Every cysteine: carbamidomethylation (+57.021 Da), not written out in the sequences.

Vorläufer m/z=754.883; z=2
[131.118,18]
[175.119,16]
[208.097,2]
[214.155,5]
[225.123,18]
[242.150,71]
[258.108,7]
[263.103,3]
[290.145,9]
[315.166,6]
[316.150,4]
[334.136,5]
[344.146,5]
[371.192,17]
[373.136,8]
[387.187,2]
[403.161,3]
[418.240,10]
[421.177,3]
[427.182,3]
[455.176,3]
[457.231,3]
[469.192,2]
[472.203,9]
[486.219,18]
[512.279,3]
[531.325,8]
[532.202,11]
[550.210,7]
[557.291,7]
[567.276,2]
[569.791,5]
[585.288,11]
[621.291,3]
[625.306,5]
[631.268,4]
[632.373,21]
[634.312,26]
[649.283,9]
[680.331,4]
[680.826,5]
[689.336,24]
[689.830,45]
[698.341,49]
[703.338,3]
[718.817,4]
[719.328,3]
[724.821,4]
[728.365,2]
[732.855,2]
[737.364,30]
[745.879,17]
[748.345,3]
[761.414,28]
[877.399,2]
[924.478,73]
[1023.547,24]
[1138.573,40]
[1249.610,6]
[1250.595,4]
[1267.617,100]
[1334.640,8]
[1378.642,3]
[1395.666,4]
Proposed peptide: IQEDVYETLKDR (confidence 99%)
Monoisotopic mass: 1507.7518 Da
Cleavages seen: 11 of 11
Neutral mass: 1507.751 Da
Order not fixed by the main ion series: none
Explained peaks: y1+ at 175.12; a2+ at 214.16; b2-NH3+ at 225.12; b2+ at 242.15; int. QE at 258.11; y2+ at 290.15; int. EDV at 344.15; b3+ at 371.19; int. QED at 373.14; y3+ at 418.24; b4-NH3+ at 469.19; int. QEDV at 472.20; b4+ at 486.22; y8++ at 512.28; y4+ at 531.33; a5+ at 557.29; b5-H2O+ at 567.28; y9++ at 569.79; b5+ at 585.29; y10-H2O++ at 625.31; y5+ at 632.37; y10++ at 634.31; y11-H2O++ at 689.34; y11-NH3++ at 689.83; y11++ at 698.34; prec-H2O++ at 745.88; b6+ at 748.35; y6+ at 761.41; b7+ at 877.40; y7+ at 924.48; y8+ at 1023.55; y9+ at 1138.57; y10-H2O+ at 1249.61; y10-NH3+ at 1250.60; y10+ at 1267.62; b11+ at 1334.64; y11-NH3+ at 1378.64; y11+ at 1395.67

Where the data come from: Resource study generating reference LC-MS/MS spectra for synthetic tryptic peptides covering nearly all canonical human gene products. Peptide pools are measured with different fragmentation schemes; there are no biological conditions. Sample conditions: run type: standard. The technique used to fragment the peptides was HCD. Source: synthetic peptides.